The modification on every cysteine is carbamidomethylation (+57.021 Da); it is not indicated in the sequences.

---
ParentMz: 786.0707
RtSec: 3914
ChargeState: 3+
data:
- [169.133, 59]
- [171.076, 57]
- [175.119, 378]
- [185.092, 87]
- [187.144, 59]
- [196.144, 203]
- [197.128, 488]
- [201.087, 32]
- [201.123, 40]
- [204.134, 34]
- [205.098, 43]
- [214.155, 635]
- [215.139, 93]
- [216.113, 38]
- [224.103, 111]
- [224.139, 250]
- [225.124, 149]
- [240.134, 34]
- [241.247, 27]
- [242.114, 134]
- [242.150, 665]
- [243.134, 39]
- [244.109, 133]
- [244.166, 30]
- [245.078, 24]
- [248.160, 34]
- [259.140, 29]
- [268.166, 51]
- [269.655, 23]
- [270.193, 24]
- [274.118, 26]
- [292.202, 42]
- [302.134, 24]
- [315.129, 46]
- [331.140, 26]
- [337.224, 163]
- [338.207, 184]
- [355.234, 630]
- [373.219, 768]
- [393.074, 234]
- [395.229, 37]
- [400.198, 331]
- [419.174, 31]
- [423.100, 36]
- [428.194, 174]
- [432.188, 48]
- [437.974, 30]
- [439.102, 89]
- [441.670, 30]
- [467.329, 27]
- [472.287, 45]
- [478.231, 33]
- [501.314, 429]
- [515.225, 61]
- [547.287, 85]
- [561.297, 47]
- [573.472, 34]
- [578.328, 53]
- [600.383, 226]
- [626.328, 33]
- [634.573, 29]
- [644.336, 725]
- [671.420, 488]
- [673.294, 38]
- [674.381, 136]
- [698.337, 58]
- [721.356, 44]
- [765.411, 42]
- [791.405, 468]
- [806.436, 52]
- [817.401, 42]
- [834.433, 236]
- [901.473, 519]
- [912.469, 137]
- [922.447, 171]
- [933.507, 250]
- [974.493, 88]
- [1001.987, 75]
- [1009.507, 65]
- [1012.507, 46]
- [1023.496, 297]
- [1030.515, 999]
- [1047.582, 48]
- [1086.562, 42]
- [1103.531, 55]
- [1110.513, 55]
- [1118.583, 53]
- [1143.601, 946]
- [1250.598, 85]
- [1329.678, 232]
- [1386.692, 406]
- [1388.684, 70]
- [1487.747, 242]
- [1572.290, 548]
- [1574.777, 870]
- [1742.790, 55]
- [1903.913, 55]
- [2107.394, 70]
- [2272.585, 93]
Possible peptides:
#1 QLLPSGWSTGWLEDDAVKPTR [0.99]
Chemical formula: C106H162N28O33 | Error: +1.8 ppm | Share of listed intensity explained: 61% | From protein: Serine/threonine kinase (A0A3Q0KQ72) | Species: Schistosoma mansoni | Observed mass: 2355.190 Da | Residues whose order the peaks leave open: Q1-L2, P4-W7, P19-T20
Assigned peaks: [(175.119, "y1 +R"), (373.219, "y3 +PT"), (501.314, "y4 +K"), (600.383, "y5 +V"), (671.420, "y6 +A"), (901.473, "y8 +DD"), (1030.515, "y9 +E"), (1143.601, "y10 +L"), (1329.678, "y11 +W"), (1386.692, "y12 +G"), (1487.747, "y13 +T"), (1574.777, "y14 +S"), (242.150, "b2 +QL"), (355.234, "b3 +L"), (259.140, "y2-17"), (1012.507, "y9-18"), (224.139, "b2-18"), (225.124, "b2-17"), (337.224, "b3-18"), (338.207, "b3-17"), (578.328, "b6-18"), (1009.507, "b10-18"), (214.155, "a2"), (185.092, "internal PS"), (215.139, "internal LE-28"), (216.113, "internal GW-28"), (224.103, "internal PSG-18"), (242.114, "internal PSG"), (243.134, "internal LE"), (244.109, "internal GW"), (245.078, "internal ED"), (274.118, "internal WS"), (331.140, "internal SGW"), (428.194, "internal PSGW"), (432.188, "internal GWST"), (515.225, "internal PSGWS")]

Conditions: Species of origin: Schistosoma mansoni. The sample: material: esophageal fragment; time: adult, 45 days after mouse infection. The peptides come from proteins digested with trypsin.